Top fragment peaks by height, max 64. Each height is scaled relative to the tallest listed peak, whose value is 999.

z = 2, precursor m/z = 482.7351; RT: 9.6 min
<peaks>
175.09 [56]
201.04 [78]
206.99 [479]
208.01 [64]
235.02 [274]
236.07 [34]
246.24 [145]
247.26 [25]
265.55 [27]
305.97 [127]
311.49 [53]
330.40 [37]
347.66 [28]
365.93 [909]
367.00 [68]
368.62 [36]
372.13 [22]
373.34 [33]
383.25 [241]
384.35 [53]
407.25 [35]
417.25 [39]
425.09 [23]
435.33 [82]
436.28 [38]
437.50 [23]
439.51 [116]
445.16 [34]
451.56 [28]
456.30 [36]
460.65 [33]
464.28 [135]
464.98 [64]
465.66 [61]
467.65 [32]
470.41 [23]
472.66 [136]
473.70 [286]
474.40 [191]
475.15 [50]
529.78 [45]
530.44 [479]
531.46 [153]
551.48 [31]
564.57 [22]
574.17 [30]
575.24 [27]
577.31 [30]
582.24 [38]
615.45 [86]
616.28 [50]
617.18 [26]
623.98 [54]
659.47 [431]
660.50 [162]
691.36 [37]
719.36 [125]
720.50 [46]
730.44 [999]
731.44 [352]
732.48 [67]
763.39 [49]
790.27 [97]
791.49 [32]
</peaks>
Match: SFAEFHAR (confidence 99%)
Modifications: none
Elemental formula: C44H61N13O12
Calculated mass: 963.4563 Da
Matched intensity: 74%
Bond coverage: 7 of 7
Source protein: Uncharacterized protein (LEL_09371, A0A168C0K1)
Observed mass: 963.456 Da
Residues the ladder does not order: none
Fragment matches:
ion	m/z
y1	175.09
a2	206.99
b2	235.02
y2	246.24
b3	305.97
y6^2	365.93
y3	383.25
y3 13C	384.35
b4-H2O	417.25
b4	435.33
y7^2	439.51
p-H2O^2	473.70
y4	530.44
y4 13C	531.46
b5	582.24
y5	659.47
y5 13C	660.50
b6	719.36
b6 13C	720.50
y6	730.44
y6 13C	731.44
b7	790.27

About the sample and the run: Microbial isolates from water of two industrial radionuclide storage pools were cultured and identified by tandem mass spectrometry proteotyping (phylopeptidomics). Each isolate proteome was analysed to determine its taxonomy, with no experimental comparison between conditions. The proteins were cleaved with trypsin. MS used: LTQ Orbitrap. Low-resolution MS/MS; allow 0.5 m/z on fragment masses.